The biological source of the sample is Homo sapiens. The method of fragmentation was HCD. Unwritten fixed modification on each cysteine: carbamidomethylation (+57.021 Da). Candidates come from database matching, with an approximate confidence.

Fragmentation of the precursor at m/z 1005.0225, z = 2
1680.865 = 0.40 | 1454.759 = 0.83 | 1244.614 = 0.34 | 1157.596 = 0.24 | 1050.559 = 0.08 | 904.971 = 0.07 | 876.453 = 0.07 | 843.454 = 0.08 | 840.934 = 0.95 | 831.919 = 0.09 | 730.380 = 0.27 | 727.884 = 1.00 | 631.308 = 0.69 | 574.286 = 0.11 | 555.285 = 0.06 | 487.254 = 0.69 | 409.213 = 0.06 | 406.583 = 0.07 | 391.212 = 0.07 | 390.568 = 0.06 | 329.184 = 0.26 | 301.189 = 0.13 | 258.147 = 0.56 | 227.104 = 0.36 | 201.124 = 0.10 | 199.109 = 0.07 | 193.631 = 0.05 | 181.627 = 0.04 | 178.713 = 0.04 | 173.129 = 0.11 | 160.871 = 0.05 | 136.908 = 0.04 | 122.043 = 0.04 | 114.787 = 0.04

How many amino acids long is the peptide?
Peptide length = 20 residues.

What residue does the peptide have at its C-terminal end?
K, lysine.

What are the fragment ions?
487.254 -> y4; 574.286 -> y5; 631.308 -> y6; 730.380 -> y7; 843.454 -> y8; 1157.596 -> y11; 1244.614 -> y12; 1454.759 -> y14; 727.884 -> y14 2+; 1680.865 -> y16; 840.934 -> y16 2+; 876.453 -> y17 2+; 904.971 -> y18 2+; 201.124 -> b2; 258.147 -> b3; 329.184 -> b4; 555.285 -> b6; 831.919 -> y16-H2O 2+; 173.129 -> a2; 301.189 -> a4; 199.109 -> int(PE-CO); 227.104 -> int(PE)

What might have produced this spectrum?
SLGAPEPLSGEQLVGSPQDK
Estimated probability: 99%

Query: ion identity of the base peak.
m/z 727.884, ion y14 2+, the last 14 residues (PLSGEQLVGSPQDK), charge 2+.